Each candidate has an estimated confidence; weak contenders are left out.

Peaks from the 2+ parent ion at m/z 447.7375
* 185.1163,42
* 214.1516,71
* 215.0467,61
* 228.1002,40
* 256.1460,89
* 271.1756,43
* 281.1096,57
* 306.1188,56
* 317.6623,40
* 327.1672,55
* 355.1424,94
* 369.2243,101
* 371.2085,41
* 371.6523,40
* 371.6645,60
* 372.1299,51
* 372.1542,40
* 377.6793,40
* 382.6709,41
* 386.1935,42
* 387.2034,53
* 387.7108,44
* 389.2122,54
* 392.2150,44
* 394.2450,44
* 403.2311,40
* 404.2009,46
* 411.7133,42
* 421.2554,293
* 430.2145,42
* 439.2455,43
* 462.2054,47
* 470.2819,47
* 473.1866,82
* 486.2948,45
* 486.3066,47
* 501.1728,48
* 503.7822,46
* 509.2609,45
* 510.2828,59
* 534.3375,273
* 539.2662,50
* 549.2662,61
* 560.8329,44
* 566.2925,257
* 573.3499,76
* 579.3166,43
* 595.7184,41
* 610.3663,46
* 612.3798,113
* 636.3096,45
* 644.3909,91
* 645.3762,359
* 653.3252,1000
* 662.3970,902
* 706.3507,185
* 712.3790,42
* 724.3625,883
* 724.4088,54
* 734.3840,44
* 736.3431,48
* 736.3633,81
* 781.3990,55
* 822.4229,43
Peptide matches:
1. (cam)-LASYLDR	0.70
Identified fragments:
653.3252	y5
724.3625	y6
566.2925	y4
706.3507	y6-H2O
214.1516	a2
549.2662	y4-NH3
327.1672	y5++
403.2311	y3

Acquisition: Species of origin: Homo sapiens. The proteins underwent trypsin digestion.